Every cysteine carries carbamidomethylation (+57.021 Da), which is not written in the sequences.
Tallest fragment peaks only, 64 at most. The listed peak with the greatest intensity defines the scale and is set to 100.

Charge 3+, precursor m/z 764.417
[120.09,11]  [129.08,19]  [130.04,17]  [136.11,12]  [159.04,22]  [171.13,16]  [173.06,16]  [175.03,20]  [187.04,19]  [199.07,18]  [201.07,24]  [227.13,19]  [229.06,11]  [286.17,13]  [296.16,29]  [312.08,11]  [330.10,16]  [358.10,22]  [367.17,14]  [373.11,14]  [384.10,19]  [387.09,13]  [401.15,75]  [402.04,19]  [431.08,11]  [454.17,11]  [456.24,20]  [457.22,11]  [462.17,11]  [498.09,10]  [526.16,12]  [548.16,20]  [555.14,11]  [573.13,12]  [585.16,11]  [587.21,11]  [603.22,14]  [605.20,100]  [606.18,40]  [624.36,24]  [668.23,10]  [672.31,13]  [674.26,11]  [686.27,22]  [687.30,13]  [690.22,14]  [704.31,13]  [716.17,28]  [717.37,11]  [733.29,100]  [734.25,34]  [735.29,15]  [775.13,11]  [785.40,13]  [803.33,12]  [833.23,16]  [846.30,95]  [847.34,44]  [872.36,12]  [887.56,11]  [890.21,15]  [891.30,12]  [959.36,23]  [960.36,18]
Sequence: LSLFGSVVVTGGNTLLQGFPER (prob. 0.99)
Mods: none | Theoretical neutral mass: 2290.2321 Da | Bond coverage: 10 of 21 | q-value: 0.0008 | From protein: Brahma associated protein 55kD (Bap55, Q7K012) | Position in protein: 338-359 | Taxon: Drosophila melanogaster | Measured neutral mass: 2290.229 Da | Residues the ladder does not order: L1-S2, L3-G5, S6-V7, V9-T14, Q17-G18, P20-E21
Matched peaks:
- 605.20: y5 or b6
- 733.29: y6
- 846.30: y7
- 401.15: y3
- 847.34: y7 iso1
- 734.25: y6 iso1
- 201.07: b2
- 959.36: y8
- 686.27: b7-H2O or y13-H2O++
- 175.03: y1
- 548.16: y4
- 384.10: y3-NH3
- 402.04: y3 iso1
- 960.36: y8 iso1
- 173.06: a2
- 704.31: b7
- 785.40: b8-H2O or y15-H2O++
- 286.17: a3
- 803.33: b8
- 872.36: b18++
- 120.09: F immonium
- 587.21: b6-H2O or y5-H2O
- 887.56: y17++

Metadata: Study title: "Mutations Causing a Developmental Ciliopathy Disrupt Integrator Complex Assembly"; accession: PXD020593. Organisms in this study: Drosophila melanogaster and Homo sapiens. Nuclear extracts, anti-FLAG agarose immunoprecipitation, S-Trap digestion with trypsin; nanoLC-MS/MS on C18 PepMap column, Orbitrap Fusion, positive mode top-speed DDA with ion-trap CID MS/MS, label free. Conditions of this sample: strain: S2. Proteolysis was carried out with trypsin. Tandem mass spectra were obtained on Orbitrap Fusion. Low-resolution MS/MS; allow 0.5 m/z on fragment masses.